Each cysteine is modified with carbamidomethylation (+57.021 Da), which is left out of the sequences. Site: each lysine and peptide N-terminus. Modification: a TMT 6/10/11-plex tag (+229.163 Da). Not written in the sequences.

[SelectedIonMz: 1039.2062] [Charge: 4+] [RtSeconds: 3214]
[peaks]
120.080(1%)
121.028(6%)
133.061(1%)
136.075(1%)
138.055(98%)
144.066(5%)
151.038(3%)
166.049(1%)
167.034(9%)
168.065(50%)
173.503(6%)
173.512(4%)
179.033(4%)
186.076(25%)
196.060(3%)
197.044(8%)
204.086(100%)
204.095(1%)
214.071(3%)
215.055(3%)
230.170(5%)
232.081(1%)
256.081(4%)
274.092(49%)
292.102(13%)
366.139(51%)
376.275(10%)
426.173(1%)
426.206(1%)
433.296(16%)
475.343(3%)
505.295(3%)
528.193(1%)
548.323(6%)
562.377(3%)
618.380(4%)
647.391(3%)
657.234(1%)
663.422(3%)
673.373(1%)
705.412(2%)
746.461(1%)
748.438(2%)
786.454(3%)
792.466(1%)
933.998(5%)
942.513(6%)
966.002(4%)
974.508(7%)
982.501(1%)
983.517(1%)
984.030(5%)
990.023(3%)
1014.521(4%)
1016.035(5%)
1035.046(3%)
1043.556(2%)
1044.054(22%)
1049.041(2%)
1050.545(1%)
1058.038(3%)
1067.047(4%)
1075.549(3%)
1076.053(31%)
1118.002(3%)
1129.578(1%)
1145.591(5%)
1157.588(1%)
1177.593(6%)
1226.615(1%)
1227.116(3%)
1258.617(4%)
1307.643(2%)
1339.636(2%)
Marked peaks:
mz,ion
376.275,y1 +K
433.296,y2 +G
548.323,y3 +D
647.391,y4 +V
748.438,y5 +T
982.501,y7 +SM(ox)
1129.578,y8 +F
505.295,b3 +GAF
618.380,b4 +I
705.412,b5 +S
138.055,HexNAc fragment
144.066,HexNAc fragment
168.065,HexNAc-2H2O
186.076,HexNAc-H2O
204.086,HexNAc
274.092,NeuAc-H2O
292.102,NeuAc
366.139,HexHexNAc
528.193,Hex2HexNAc
657.234,HexHexNAcNeuAc
974.508,Y0^2+
1076.053,Y1^2+
1177.593,Y2^2+
1258.617,Y3^2+
1339.636,Y4^2+
120.080,immonium F
230.170,tag ion
Best hit: GAFISN(HexNAc4Hex5NeuAc2)FSM(ox)TVDGK at M+1 - fairly confident
Modified residues: an N-glycan of composition HexNAc4Hex5NeuAc2 on N6 and oxidation on M9; Molecular formula: C165[13C]8H276N24[15N]2O87S; Share of listed intensity explained: 76%; Cleavages seen: 10 of 13; Protein match: Inter-alpha-trypsin inhibitor heavy chain H2 (ITIH2, P19823); Position in protein: 113-126; Species: Homo sapiens; Neutral mass: 4152.796 Da (M+1 peak)

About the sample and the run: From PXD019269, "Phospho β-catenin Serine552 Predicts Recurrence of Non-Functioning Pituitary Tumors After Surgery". Origin (species): Homo sapiens. The digest was prepared with trypsin. Instrument used: LTQ Orbitrap. Fragmentation used: HCD.